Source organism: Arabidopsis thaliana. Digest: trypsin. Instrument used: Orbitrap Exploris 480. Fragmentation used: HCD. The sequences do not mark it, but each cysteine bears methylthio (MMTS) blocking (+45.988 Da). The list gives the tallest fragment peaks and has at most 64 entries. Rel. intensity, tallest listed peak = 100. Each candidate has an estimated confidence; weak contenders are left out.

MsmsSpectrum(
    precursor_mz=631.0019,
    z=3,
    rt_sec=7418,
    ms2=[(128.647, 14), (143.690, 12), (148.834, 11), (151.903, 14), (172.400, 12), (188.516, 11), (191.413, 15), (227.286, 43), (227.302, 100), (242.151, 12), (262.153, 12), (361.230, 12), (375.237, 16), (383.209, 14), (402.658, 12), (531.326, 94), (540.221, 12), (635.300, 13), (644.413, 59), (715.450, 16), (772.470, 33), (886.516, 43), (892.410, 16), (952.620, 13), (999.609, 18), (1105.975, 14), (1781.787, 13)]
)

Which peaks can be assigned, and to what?
y2	262.153
y3	375.237
y5	531.326
y6	644.413
y7	715.450
y8	772.470
y9	886.516
y10	999.609
b9	892.410
GAI internal	242.151

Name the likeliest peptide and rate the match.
{"VSSDFVDAALNGAIGVISR": "99%"}

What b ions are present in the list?
b9.

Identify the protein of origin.
Clustered mitochondria protein (FMT, F4J5S1), residues 440 to 458 (shared; other genes: 5).

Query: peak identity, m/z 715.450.
m/z 715.450 corresponds to y7, i.e. the last 7 residues (AIGVISR), charge 1+.